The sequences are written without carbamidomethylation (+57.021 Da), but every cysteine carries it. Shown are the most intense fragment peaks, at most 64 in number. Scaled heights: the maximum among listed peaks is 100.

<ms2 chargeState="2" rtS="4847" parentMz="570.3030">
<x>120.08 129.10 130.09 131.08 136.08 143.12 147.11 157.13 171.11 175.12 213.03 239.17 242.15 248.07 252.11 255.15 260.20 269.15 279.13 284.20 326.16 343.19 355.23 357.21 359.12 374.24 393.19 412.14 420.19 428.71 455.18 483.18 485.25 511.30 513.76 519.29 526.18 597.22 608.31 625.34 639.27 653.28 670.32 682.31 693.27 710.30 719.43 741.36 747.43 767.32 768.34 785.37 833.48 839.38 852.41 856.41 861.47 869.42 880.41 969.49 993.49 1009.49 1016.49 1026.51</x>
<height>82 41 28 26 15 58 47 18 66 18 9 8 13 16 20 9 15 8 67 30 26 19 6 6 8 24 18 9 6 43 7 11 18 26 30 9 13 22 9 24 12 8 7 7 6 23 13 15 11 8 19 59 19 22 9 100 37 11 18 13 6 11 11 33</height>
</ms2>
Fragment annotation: 856.41 is y7; 171.11 is b2; 785.37 is y6; 143.12 is a2; 147.11 is y1; 428.71 is y7 2+; 129.10 is y1-H2O; 1026.51 is y9; 513.76 is y9 2+; 284.20 is b3; 130.09 is y1-NH3; 511.30 is y4; 625.34 is y5; 374.24 is y3; 839.38 is y7-NH3; 252.11 is int. NH; 768.34 is y6-NH3; 880.41 is b8; 393.19 is y6 2+; 485.25 is y8 2+; 260.20 is y2; 526.18 is int. CNHN; 242.15 is int. GLA; 969.49 is y8; 1009.49 is y9-NH3; 483.18 is int. ACNH; 608.31 is y5-NH3; 852.41 is a8; 412.14 is int. CNH; 420.19 is y7-NH3 2+; 993.49 is b9; 355.23 is b4; 357.21 is y3-NH3
Best hit: LGLACNHNLK
Estimated confidence: almost certain
Alternative assignments: n/a
Mods: only the fixed ones
Calculated mass: 1138.5917 Da
Error: -0.2 ppm
Explained intensity: 61%
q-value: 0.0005
Taxon: Homo sapiens
Neutral mass: 1138.591 Da
Termini: one end was not made by the enzyme

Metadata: Species listed for the study: Homo sapiens and Mus musculus. Digestion of the proteins employed trypsin. Instrument = Orbitrap Exploris 480.